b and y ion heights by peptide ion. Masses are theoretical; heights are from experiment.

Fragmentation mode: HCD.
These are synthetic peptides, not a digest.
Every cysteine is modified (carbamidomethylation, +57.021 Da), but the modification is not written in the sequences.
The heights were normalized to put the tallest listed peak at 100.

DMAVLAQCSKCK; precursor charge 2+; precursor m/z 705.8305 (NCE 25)
(147.113, 8%) <y1>
(247.075, 32%) <b2>
(307.143, 20%) <y2>
(318.112, 100%) <b3>
(405.683, 1%) <y6++>
(417.180, 59%) <b4>
(435.238, 5%) <y3>
(441.202, 3%) <y7++>
(497.744, 20%) <y8++>
(522.270, 8%) <y4>
(530.264, 19%) <b5>
(547.278, 31%) <y9++>
(582.797, 41%) <y10++>
(601.301, 12%) <b6>
(648.317, 22%) <y11++>
(682.301, 19%) <y5>
(729.360, 3%) <b7>
(810.360, 25%) <y6>
(881.397, 61%) <y7>
(889.391, 3%) <b8>
(994.481, 67%) <y8>
(1093.549, 15%) <y9>
(1104.518, 3%) <b10>
(1164.586, 8%) <y10>
(1264.548, 4%) <b11>

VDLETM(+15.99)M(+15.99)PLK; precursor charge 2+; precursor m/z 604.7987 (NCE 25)
(147.113, 16%) <y1>
(215.103, 50%) <b2>
(260.197, 2%) <y2>
(326.164, 1%) <y5++>
(328.187, 28%) <b3>
(357.250, 21%) <y3>
(376.688, 3%) <y6++>
(441.209, 4%) <y7++>
(457.229, 17%) <b4>
(497.751, 80%) <y8++>
(504.285, 11%) <y4>
(555.264, 10%) <y9++>
(558.277, 3%) <b5>
(651.320, 22%) <y5>
(705.312, 3%) <b6>
(752.368, 100%) <y6>
(852.348, 6%) <b7>
(881.411, 72%) <y7>
(949.401, 1%) <b8>
(994.495, 47%) <y8>
(1062.485, 5%) <b9>
(1109.522, 30%) <y9>

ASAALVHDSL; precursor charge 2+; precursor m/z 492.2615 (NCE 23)
(110.071, 1%) <immonium H>
(132.102, 17%) <y1>
(159.076, 83%) <b2>
(219.134, 6%) <y2>
(230.114, 35%) <b3>
(301.151, 45%) <b4>
(334.161, 3%) <y3>
(342.190, 5%) <y6++>
(377.708, 6%) <y7++>
(383.198, 2%) <b8++>
(413.227, 41%) <y8++>
(414.235, 19%) <b5>
(426.714, 9%) <b9++>
(456.743, 23%) <y9++>
(471.220, 48%) <y4>
(513.303, 5%) <b6>
(570.288, 78%) <y5>
(650.362, 4%) <b7>
(683.372, 89%) <y6>
(754.409, 96%) <y7>
(765.389, 5%) <b8>
(825.446, 100%) <y8>
(852.421, 19%) <b9>
(912.479, 20%) <y9>

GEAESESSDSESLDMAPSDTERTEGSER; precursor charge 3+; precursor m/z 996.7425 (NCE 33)
(175.119, 24%) <y1>
(187.071, 24%) <b2>
(258.108, 21%) <b3>
(304.162, 4%) <y2>
(387.151, 8%) <b4>
(448.215, 23%) <y4>
(474.183, 15%) <b5>
(532.752, 21%) <y9++>
(678.305, 9%) <y6>
(682.308, 65%) <y12++>
(717.826, 35%) <y13++>
(783.347, 100%) <y14++>
(834.406, 7%) <y7>
(840.860, 32%) <y15++>
(897.402, 25%) <y16++>
(940.918, 52%) <y17++>
(1005.439, 26%) <y18++>
(1048.955, 61%) <y19++>
(1064.497, 18%) <y9>
(1106.469, 45%) <y20++>
(1149.985, 72%) <y21++>
(1193.501, 50%) <y22++>
(1258.022, 61%) <y23++>

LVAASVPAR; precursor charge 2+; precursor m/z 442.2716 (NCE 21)
(175.119, 2%) <y1>
(213.160, 42%) <b2>
(284.197, 13%) <b3>
(336.195, 1%) <y7++>
(343.209, 19%) <y3>
(355.234, 6%) <b4>
(385.730, 2%) <y8++>
(442.266, 25%) <b5>
(442.277, 25%) <y4>
(529.309, 26%) <y5>
(541.334, 2%) <b6>
(600.346, 17%) <y6>
(671.383, 100%) <y7>
(770.452, 4%) <y8>

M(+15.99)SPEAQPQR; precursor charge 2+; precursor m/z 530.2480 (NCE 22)
(235.075, 64%) <b2>
(400.230, 42%) <y3>
(413.214, 97%) <y7++>
(461.170, 3%) <b4>
(528.289, 13%) <y4>
(599.326, 13%) <y5>
(660.266, 17%) <b6>
(825.421, 100%) <y7>

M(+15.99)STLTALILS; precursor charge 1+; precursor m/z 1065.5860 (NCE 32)
(219.134, 3%) <y2>
(235.075, 64%) <b2>
(332.218, 3%) <y3>
(336.122, 35%) <b3>
(449.206, 27%) <b4>
(550.254, 32%) <b5>
(621.291, 87%) <b6>
(734.375, 100%) <b7>
(847.459, 32%) <b8>
(960.543, 3%) <b9>

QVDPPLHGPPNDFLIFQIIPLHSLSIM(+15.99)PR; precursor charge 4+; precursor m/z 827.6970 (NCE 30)
(175.119, 4%) <y1>
(228.134, 17%) <b2>
(272.172, 5%) <y2>
(343.161, 12%) <b3>
(478.753, 22%) <y8++>
(532.291, 9%) <y4>
(537.267, 3%) <b5>
(583.821, 78%) <y10++>
(619.323, 11%) <y5>
(640.363, 25%) <y11++>
(650.351, 3%) <b6>
(696.905, 13%) <y12++>
(707.841, 13%) <b13++>
(732.407, 11%) <y6>
(760.935, 11%) <y13++>
(764.383, 9%) <b14++>
(787.410, 17%) <b7>
(819.439, 31%) <y7>
(820.925, 4%) <b15++>
(822.119, 5%) <y21+++>
(834.469, 42%) <y14++>
(891.011, 18%) <y15++>
(894.459, 3%) <b16++>
(947.553, 5%) <y16++>
(956.498, 19%) <y8>
(989.209, 24%) <y26+++>
(1027.551, 5%) <y27+++>
(1069.582, 4%) <y9>
(1166.635, 100%) <y10>
(1261.185, 4%) <y22++>
(1279.719, 11%) <y11>
(1392.803, 3%) <y12>

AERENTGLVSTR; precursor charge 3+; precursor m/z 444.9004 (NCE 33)
(175.119, 18%) <y1>
(231.637, 6%) <y4++>
(276.167, 8%) <y2>
(351.164, 5%) <b6++>
(363.199, 78%) <y3>
(462.267, 100%) <y4>
(486.231, 6%) <b4>
(575.351, 17%) <y5>
(600.274, 15%) <b5>
(632.373, 20%) <y6>
(701.321, 4%) <b6>
(758.343, 47%) <b7>
(871.427, 23%) <b8>

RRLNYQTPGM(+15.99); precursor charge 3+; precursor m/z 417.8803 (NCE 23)
(166.053, 21%) <y1>
(223.075, 4%) <y2>
(320.127, 18%) <y3>
(352.204, 1%) <b5++>
(416.233, 7%) <b6++>
(421.175, 1%) <y4>
(466.757, 56%) <b7++>
(515.283, 1%) <b8++>
(543.794, 100%) <b9++>

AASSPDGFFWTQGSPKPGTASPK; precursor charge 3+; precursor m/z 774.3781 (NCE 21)
(143.081, 15%) <b2>
(230.114, 7%) <b3>
(244.166, 1%) <y2>
(317.146, 13%) <b4>
(414.198, 1%) <b5>
(441.756, 1%) <y9++>
(485.272, 1%) <y10++>
(513.783, 1%) <y11++>
(529.225, 2%) <b6>
(577.812, 1%) <y12++>
(586.247, 1%) <b7>
(628.336, 2%) <y13++>
(657.357, 1%) <y7>
(733.315, 1%) <b8>
(794.910, 11%) <y15++>
(868.444, 4%) <y16++>
(880.384, 1%) <b9>
(881.415, 1%) <b17++>
(882.504, 1%) <y9>
(896.954, 8%) <y17++>
(954.468, 6%) <y18++>
(1002.994, 100%) <y19++>
(1026.558, 1%) <y11>
(1039.484, 1%) <b21++>
(1046.510, 11%) <y20++>
(1090.026, 21%) <y21++>